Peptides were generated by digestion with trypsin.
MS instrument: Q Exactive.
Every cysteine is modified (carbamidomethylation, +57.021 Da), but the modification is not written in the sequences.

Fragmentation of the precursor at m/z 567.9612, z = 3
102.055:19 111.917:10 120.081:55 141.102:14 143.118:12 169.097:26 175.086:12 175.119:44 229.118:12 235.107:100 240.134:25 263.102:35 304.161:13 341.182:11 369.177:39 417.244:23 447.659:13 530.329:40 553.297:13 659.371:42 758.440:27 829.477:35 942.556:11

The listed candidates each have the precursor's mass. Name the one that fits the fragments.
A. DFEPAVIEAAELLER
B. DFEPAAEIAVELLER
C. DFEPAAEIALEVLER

B: DFEPAAEIAVELLER. Series b and y, matched ions: 6 for A, 9 for B and 7 for C.

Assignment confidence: confident, 99%
Matched peaks:
- 235.11: a2
- 120.08: Imm-F
- 175.12: y1
- 659.37: y5
- 530.33: y4
- 369.18: int EPAA
- 263.10: b2
- 829.48: y7
- 758.44: y6
- 169.10: int PA
- 240.13: int PAA
- 417.24: y3
- 102.06: Imm-E
- 141.10: int PA-28
- 304.16: y2
- 553.30: int PAAEIA
- 229.12: int VE
- 942.56: y8